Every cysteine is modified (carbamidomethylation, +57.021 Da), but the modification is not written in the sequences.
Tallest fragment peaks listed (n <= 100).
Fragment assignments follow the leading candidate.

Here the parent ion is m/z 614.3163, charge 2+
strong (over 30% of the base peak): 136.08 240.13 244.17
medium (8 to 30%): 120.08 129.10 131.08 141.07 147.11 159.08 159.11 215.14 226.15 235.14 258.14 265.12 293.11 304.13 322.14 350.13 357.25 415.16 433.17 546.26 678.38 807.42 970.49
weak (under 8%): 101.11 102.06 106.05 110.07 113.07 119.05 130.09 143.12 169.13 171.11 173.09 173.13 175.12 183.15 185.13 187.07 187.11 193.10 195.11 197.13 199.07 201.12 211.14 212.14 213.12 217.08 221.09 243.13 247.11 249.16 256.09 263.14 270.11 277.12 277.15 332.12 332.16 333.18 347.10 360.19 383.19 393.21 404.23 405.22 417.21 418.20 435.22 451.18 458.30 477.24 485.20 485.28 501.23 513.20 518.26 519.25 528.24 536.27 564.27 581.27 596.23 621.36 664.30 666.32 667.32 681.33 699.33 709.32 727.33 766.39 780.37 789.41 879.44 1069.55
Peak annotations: 101.11 imm(K), 102.06 imm(E), 129.10 y(1)-H2O, 130.09 y(1)-NH3, 131.08 a(2), 136.08 imm(Y), 141.07 b(2)-H2O, 147.11 y(1), 159.08 b(2), 159.11 SV-CO internal, 183.15 LP-CO internal, 187.07 EG internal, 187.11 SV internal, 193.10 GY-CO internal, 197.13 TL-H2O internal, 211.14 LP internal, 215.14 TL internal, 221.09 GY internal, 226.15 y(2)-H2O, 235.14 VY-CO internal, 240.13 b(3)-H2O, 244.17 y(2), 247.11 YT-H2O internal, 258.14 b(3), 263.14 VY internal, 265.12 YT internal, 293.11 YE internal, 304.13 GYT-H2O internal, 322.14 GYT internal, 332.12 YEG-H2O internal, 350.13 YEG internal, 357.25 y(3), 435.22 GYTL internal, 451.18 EGYT internal, 458.30 y(4), 513.20 YEGY internal, 621.36 y(5), 678.38 y(6), 789.41 y(7)-H2O, 807.42 y(7), 970.49 y(8), 1069.55 y(9)
Best match: ASVYEGYTLPK (prob. 99%)
Modified residues: none
Calculated mass: 1226.6183 Da
Error: -0.2 ppm
Neutral mass: 1226.618 Da
Peptide ends: one end was not made by the enzyme
Residues whose order the peaks leave open: A1-S2

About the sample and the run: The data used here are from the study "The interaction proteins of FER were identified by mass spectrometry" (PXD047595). Organism(s): Arabidopsis thaliana. Proteins were digested with trypsin. MS/MS on Q Exactive Plus, fragmentation by HCD.